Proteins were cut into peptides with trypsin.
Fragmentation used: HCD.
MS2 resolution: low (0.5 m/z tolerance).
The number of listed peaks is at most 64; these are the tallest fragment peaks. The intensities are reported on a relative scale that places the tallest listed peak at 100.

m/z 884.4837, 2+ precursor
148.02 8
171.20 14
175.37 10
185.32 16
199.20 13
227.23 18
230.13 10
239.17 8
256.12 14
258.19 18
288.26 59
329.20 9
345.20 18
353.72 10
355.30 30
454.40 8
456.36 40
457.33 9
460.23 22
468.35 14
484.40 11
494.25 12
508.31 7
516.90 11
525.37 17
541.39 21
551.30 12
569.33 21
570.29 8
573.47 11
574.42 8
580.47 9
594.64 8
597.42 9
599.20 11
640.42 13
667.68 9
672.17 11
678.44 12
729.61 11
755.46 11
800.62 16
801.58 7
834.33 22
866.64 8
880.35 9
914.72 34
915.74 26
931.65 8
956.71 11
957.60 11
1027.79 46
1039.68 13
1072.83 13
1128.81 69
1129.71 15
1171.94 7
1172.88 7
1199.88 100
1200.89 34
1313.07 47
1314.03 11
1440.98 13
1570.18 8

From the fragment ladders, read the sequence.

With m/z 884.4837 and charge 2+, the precursor has a neutral mass of 1766.953 Da.

Starting from water plus a proton (19.018), the y series reads from the C-terminus:
y1 175.37: +156.35 = R
y2 288.26: +112.89 = L/I
y4 460.23: +171.97 = tentatively A + T, or D + G, order unknown
y5 573.47: +113.24 = L/I
y 729.61: +156.14 = tentatively R, or G + V, order unknown
y 800.62: +71.01 = A
y 914.72: +114.10 = N
y 1027.79: +113.07 = L/I
y 1128.81: +101.02 = T
y 1199.88: +71.07 = A
y 1313.07: +113.19 = L/I
y 1440.98: +127.91 = K/Q
y 1570.18: +129.20 = E
MH+ exceeds the last y ion by 197.78, corresponding to tentatively P + T, or V + V, order unknown

b series, read from the N-terminus, beginning at a proton (1.007):
b2 199.20: +198.19 = tentatively P + T, or V + V, order unknown
b4 456.36: +257.16 = tentatively A + W, or C(+57.02) + P, or E + K/Q, or R + T, order unknown
b5 569.33: +112.97 = L/I
b6 640.42: +71.09 = A
b 1039.68: +399.26 = a stretch that the mass alone does not identify

These singly charged ions give only part of the sequence: {198.19}E(K/Q)LATLNA{156.14}L{171.97}LR. L = Leu or Ile.

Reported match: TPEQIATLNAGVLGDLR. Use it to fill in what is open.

TP weighs 198.100, for the gap of 198.19.
GV weighs 156.090, for the gap of 156.14.
GD weighs 172.048, for the gap of 171.97.
Total: 1766.953 Da calculated, 1766.953 Da from the precursor.

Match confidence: 99%
Marked peaks:
171.20 → a2
175.37 → y1
199.20 → b2
288.26 → y2
456.36 → b4
457.33 → b4 isotope
460.23 → y4
541.39 → a5
551.30 → b5-H2O
569.33 → b5
570.29 → b5 isotope
573.47 → y5
640.42 → b6
729.61 → y7
800.62 → y8
801.58 → y8 isotope
834.33 → y16++
914.72 → y9
1027.79 → y10
1039.68 → b10
1128.81 → y11
1129.71 → y11 isotope
1199.88 → y12
1200.89 → y12 isotope
1313.07 → y13
1314.03 → y13 isotope
1440.98 → y14
1570.18 → y15